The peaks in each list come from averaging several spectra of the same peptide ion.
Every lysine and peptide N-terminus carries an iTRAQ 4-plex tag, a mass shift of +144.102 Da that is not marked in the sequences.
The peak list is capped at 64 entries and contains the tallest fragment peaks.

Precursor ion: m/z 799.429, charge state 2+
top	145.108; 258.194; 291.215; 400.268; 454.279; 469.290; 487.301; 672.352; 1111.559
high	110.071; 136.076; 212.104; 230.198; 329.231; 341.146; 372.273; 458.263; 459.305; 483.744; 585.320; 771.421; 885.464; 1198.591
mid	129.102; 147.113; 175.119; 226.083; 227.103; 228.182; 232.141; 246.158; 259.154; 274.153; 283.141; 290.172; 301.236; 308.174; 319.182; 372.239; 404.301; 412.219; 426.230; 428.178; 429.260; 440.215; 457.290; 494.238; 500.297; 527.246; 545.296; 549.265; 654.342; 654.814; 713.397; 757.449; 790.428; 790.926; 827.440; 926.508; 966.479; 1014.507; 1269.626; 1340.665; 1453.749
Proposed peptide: LAASPENVSMYK
Match probability: 0.99
Mods: only the fixed ones | Elemental formula: C65[13C]6H116N16[15N]2O21S | Intensity explained: 73% | Cleavages seen: 11 of 11 | Order taken from the database: none
Marked peaks:
y1	291.215
y2	454.279
y3	585.320
y4	672.352
y5	771.421
y6	885.464
y7	1014.507
y8	1111.559
y9	1198.591
y10	1269.626
y11	1340.665
b1	258.194
b2	329.231
b3	400.268
b4	487.301
b6	713.397
b7	827.440
b8	926.508
y4-H2O	654.342
b4-H2O	469.290
a1	230.198
a2	301.236
a3	372.273
a4	459.305
precursor-H2O++	790.428
internal-PE	227.103
internal-PEN	341.146
internal-SPEN	428.178
internal-PENV	440.215
internal-PENVS	527.246
immonium Y	136.076
intact tag	145.108
precursor-H2O++ isotope	790.926

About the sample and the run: The material is from Plasmodium falciparum. Peptide fragmentation: HCD.